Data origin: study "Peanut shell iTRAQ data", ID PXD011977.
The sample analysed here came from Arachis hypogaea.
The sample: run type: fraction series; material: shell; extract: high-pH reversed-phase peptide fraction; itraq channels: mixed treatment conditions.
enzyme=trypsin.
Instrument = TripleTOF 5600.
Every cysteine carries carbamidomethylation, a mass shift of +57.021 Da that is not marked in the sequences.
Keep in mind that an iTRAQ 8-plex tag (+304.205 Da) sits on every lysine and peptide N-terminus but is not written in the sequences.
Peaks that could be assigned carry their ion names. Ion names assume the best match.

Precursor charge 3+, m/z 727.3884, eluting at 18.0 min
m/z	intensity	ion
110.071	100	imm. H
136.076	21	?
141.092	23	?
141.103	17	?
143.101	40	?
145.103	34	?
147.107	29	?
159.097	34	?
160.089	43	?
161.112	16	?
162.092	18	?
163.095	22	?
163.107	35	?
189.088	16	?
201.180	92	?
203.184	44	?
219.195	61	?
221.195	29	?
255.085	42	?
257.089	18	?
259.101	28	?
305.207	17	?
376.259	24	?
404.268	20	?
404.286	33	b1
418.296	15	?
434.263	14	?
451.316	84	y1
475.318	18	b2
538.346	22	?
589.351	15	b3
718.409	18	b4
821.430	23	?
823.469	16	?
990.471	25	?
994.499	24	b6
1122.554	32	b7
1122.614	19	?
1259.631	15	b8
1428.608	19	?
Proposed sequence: VANEFEQHVDNAAK (0.99)
PTMs: only the fixed ones | Formula: C81[13C]14H150N26[15N]2O30 | Calculated monoisotopic mass: 2179.1483 Da | Precursor mass error: -2.3 ppm | Share of listed intensity explained: 28% | Protein's organism: Arachis hypogaea | Order not shown by the fragments: F5-E6, V9-A13